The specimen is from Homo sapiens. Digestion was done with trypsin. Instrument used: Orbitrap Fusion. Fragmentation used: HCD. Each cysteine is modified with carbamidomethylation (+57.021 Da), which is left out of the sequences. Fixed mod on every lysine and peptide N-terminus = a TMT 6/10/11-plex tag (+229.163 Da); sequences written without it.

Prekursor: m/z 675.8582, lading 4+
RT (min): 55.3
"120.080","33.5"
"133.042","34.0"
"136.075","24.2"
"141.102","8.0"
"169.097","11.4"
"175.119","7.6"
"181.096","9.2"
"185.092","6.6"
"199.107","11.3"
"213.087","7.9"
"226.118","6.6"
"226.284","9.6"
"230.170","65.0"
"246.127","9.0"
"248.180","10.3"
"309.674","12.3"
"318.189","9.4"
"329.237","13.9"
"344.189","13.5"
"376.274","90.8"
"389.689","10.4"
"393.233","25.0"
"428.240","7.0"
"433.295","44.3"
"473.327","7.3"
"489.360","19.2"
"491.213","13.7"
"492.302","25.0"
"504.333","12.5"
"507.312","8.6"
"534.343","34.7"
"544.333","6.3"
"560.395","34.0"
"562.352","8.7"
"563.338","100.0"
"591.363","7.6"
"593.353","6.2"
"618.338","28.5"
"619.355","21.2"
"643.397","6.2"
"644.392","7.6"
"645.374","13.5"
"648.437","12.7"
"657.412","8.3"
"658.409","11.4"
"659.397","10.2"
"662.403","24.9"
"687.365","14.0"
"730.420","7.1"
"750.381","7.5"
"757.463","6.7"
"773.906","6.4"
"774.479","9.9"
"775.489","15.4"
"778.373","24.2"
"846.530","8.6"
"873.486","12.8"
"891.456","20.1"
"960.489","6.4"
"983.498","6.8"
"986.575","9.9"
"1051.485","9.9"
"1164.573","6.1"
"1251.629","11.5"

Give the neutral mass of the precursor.
Result 2699.404 Da; calc: (m/z − 1.00728) × 4.

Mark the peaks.
y1 (376.274), y2 (433.295), y3 (534.343), y4 (662.403), y5 (775.489), y6 (846.530), b1 (393.233), b3 (618.338), b4 (778.373), b5 (891.456), b6 (1051.485), b7 (1164.573), y4-H2O (644.392), y4-NH3 (645.374), a4 (750.381), int. PTYE (491.213), Imm-C(cam) (133.042), Imm-Y (136.075), cleaved tag (230.170)

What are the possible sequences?
YPQCLCLSPTYELALQTGK
Confidence: 99%

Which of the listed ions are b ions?
b1, b3, b4, b5, b6 and b7.